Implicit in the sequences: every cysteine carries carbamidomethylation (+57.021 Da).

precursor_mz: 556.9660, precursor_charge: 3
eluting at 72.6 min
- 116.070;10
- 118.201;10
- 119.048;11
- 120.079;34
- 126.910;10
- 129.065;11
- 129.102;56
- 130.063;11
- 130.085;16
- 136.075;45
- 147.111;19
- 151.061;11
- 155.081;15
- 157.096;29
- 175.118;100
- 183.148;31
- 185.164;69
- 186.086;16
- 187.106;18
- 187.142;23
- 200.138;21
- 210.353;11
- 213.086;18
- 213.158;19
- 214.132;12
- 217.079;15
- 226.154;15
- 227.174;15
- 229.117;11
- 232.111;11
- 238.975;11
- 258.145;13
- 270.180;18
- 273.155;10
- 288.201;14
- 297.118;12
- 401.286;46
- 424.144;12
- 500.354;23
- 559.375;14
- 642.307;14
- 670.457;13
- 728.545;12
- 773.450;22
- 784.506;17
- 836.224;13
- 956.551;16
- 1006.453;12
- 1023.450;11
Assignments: {"175.118": "y1", "288.201": "y2", "401.286": "y3", "500.354": "y4", "670.457": "y6", "784.506": "y7", "956.551": "y9", "213.158": "b2", "642.307": "b6", "185.164": "a2", "270.180": "int. IGV"}
Ranked matches:
1. VLDEGQAGDNIGVLLR [0.99]
Modified residues: none; Chemical formula: C71H121N21O25; Theoretical neutral mass: 1667.8842 Da; Error: -4.8 ppm; Matched intensity: 35%; Protein's organism: Nitrospira moscoviensis; Observed mass: 1667.876 Da; Order not fixed by the main ion series: V1-L2, D3-Q6, G8-D9, I11-G12

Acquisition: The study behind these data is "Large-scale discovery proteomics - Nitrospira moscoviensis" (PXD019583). Sampled organism(s): Nitrospira moscoviensis. Proteolysis was carried out with trypsin. For these measurements the instrument was Q Exactive.